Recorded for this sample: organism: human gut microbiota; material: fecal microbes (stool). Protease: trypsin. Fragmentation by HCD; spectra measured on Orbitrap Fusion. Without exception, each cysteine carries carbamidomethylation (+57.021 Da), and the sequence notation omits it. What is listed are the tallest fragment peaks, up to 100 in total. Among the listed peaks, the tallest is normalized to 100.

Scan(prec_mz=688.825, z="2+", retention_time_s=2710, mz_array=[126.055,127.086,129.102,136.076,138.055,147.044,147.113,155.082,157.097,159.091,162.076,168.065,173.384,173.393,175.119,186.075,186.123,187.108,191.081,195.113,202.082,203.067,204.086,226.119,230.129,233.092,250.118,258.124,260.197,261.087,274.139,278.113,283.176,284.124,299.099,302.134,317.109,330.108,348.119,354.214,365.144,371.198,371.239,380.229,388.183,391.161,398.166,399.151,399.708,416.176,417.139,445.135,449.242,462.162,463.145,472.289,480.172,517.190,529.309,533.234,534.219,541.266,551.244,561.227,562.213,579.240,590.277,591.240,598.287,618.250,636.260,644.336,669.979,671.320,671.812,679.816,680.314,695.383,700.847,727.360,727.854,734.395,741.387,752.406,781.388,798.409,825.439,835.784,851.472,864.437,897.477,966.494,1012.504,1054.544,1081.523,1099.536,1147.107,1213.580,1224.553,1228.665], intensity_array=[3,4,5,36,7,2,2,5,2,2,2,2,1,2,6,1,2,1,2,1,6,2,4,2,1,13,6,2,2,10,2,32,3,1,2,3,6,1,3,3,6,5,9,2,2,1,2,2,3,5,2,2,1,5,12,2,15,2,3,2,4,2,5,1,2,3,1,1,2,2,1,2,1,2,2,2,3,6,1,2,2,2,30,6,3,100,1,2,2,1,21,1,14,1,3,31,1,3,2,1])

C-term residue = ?
Arginine, R.

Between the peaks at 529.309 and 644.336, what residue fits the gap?
They sit 115.027 apart, and that matches serine (S) with formylation (residue mass 115.027).

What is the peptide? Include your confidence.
{"YNSDVGPS(fo)GTPVR": 0.90}

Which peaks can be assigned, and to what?
127.086: internal-GP-CO | 129.102: internal-VG-CO | 136.076: immonium Y | 155.082: internal-GP | 157.097: internal-VG | 175.119: y_1 | 202.082: internal-NS | 203.067: internal-SD | 250.118: a_2 | 261.087: b_2-NH3 | 278.113: b_2 | 284.124: internal-SDV-H2O | 299.099: internal-NSD-H2O | 302.134: internal-SDV | 317.109: internal-NSD | 348.119: b_3-NH3 | 354.214: y_3-NH3 | 365.144: b_3 | 371.198: y_7++ | 371.239: y_3 | 399.708: y_8++ | 416.176: internal-NSDV | 449.242: y_9++ | 462.162: b_4-H2O | 463.145: b_4-NH3 | 472.289: y_4 | 480.172: b_4 | 529.309: y_5 | 541.266: y_11-H2O++ | 551.244: a_5 | 561.227: b_5-H2O | 562.213: b_5-NH3 | 579.240: b_5 | 598.287: y_12-H2O++ | 618.250: b_6-H2O | 636.260: b_6 | 644.336: y_6 | 679.816: precursor-H2O++ | 680.314: precursor-NH3++ | 741.387: y_7 | 781.388: y_8-NH3 | 798.409: y_8 | 897.477: y_9 | 1012.504: y_10 | 1081.523: y_11-H2O | 1099.536: y_11 | 1213.580: y_12

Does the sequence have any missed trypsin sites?
None.

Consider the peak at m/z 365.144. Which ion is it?
That's b_3 at m/z 365.144, in other words the first 3 residues (YNS), charge 1+.

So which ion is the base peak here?
m/z 798.409, ion y_8, the last 8 residues (GPSGTPVR), charge 1+.